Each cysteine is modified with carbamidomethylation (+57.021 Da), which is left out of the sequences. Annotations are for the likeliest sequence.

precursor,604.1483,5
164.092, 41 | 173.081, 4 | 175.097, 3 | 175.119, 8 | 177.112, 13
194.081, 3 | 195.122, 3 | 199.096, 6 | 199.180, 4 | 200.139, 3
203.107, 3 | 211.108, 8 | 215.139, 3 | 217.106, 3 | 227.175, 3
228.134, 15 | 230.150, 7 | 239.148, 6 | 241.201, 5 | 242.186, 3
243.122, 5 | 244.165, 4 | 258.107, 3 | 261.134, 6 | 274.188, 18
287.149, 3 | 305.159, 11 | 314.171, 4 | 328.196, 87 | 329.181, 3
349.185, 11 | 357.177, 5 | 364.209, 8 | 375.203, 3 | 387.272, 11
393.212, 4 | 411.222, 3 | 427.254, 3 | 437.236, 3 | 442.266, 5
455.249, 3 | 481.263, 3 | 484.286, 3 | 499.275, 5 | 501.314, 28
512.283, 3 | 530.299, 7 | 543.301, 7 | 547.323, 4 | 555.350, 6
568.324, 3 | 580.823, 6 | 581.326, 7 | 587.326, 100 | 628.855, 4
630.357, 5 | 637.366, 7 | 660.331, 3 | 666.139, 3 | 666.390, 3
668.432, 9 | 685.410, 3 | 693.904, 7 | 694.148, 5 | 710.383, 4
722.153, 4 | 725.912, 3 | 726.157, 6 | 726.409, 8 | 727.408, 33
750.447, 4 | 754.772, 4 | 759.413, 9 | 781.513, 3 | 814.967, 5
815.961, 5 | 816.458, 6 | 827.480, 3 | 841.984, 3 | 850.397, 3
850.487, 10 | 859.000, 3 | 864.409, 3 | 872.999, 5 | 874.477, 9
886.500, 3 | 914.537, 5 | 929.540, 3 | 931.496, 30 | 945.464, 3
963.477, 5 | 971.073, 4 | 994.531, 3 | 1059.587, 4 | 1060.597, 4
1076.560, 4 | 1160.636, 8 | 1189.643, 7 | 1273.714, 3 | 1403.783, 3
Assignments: 175.119 (y(1)), 200.139 (a(2)), 211.108 (b(2)-NH3), 228.134 (b(2)), 274.188 (y(2)), 314.171 (internal AEL), 329.181 (a(3)), 357.177 (b(3)), 364.209 (y(6)^2+), 387.272 (y(3)), 427.254 (internal AELL), 442.266 (internal LKAE), 484.286 (y(4)-NH3), 501.314 (y(4)), 530.299 (y(9)^2+), 580.823 (y(10)^2+), 581.326 (y(10)^2+ 13C), 628.855 (y(11)-NH3^2+), 630.357 (y(5)), 637.366 (y(11)^2+), 685.410 (y(18)^3+), 693.904 (y(12)^2+), 710.383 (y(6)-NH3), 727.408 (y(6)), 750.447 (y(13)^2+), 759.413 (b(13)^2+), 814.967 (y(14)^2+), 815.961 (b(14)^2+), 816.458 (b(14)^2+ 13C), 841.984 (y(15)-NH3^2+), 850.397 (b(7)), 850.487 (y(15)^2+), 874.477 (y(7)), 914.537 (y(16)^2+), 931.496 (y(8)), 945.464 (b(8)-H2O), 963.477 (b(8)), 971.073 (y(17)^2+), 1059.587 (y(9)), 1060.597 (y(9) 13C), 1076.560 (b(9)), 1160.636 (y(10)), 1189.643 (b(10)), 1273.714 (y(11))
Peptide matches:
1. VQEYKDSLILKAELLITKGFPENIVR (near certain)
PTMs: none | Calculated mass: 3015.7009 Da | Precursor mass error: +1.4 ppm | Matched intensity: 42% | Bond coverage: 21 of 25 | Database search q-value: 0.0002 | Source protein: LD45860p (REG, Q9V3P3) | Position in protein: 9-34

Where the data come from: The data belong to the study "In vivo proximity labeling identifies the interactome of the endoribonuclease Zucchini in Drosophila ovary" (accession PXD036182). Taxon: Drosophila melanogaster. Experimental condition: material: ovary; extract: streptavidin-enriched biotinylated peptides. The digesting enzyme was trypsin. Tandem mass spectra were obtained on Orbitrap Eclipse by means of HCD fragmentation.